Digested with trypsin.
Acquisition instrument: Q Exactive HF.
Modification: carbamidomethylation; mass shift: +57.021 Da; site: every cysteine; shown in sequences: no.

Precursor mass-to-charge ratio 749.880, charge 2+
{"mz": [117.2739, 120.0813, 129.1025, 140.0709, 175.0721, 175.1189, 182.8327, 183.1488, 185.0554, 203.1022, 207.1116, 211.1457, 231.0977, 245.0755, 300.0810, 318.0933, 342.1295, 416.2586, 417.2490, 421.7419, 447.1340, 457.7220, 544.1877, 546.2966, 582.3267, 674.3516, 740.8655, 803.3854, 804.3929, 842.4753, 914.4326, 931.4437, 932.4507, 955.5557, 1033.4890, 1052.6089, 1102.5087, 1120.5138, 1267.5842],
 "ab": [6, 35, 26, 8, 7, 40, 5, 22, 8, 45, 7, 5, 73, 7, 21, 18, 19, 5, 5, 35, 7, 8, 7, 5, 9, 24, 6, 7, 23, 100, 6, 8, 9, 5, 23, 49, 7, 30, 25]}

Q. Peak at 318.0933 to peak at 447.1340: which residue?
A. A gap of 129.0407 fits glutamate (E), residue mass 129.0426.

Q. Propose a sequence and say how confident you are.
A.
#1 DSDEPIPAKELER	0.99

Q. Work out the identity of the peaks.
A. {"a(2)": 175.0721, "y(1)": 175.1189, "internal PI-CO": 183.1488, "b(2)-H2O": 185.0554, "internal PI": 211.1457, "internal DE": 245.0755, "b(3)-H2O": 300.0810, "b(3)": 318.0933, "internal DEP": 342.1295, "y(3)": 417.2490, "y(7)++": 421.7419, "b(4)": 447.1340, "b(5)": 544.1877, "y(4)": 546.2966, "y(10)-H2O++": 582.3267, "precursor-H2O++": 740.8655, "y(7)": 842.4753, "y(8)": 955.5557, "y(9)": 1052.6089}

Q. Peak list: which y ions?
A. y1, y3, y4, y7, y8 and y9.

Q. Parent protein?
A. Glyoxylate reductase/hydroxypyruvate reductase (GRHPR, Q9UBQ7), residues 35 to 47.

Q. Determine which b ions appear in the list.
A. b3, b4 and b5.

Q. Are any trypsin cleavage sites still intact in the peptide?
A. 1: after K9.